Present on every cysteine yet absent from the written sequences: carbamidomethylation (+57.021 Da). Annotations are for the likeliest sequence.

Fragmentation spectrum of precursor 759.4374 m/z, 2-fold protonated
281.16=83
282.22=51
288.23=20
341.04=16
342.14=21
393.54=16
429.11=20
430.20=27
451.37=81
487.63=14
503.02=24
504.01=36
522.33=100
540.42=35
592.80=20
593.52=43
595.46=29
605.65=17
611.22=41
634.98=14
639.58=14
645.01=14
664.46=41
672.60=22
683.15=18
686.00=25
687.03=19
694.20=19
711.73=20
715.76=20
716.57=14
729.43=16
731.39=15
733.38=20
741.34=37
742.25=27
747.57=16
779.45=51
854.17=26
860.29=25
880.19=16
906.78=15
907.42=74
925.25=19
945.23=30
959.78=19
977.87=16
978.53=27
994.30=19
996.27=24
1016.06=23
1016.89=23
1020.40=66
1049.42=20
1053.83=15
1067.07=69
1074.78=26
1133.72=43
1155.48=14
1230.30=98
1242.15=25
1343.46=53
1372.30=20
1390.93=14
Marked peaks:
y2 +LR 288.23
y3 +Y 451.37
y4 +A 522.33
y5 +A 593.52
y6 +A 664.46
y7 +D 779.45
y8 +Q 907.42
y9 +L 1020.40
y10 +L 1133.72
b6 611.22
b10-H2O 978.53
Assignment: ASILLLQDAAAYLR (prob. 99%)
Molecular formula: C69H116N18O20; Calculated monoisotopic mass: 1516.8613 Da; Mass error: -0.7 ppm; Explained intensity: 30%; Protein match: Os09g0133200 protein (Os09g0133200, Q6K447); Residues whose order the peaks leave open: A1-L4, L13-R14

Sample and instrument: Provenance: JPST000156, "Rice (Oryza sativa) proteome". Sample species: Oryza sativa. Recorded for this sample: material: undifferentiated cultured cells; extract: tryptic digest. Peptides were produced with trypsin as the protease. Measurements were performed with LTQ Orbitrap as the instrument. The fragment scans are low resolution (about ±0.5 m/z).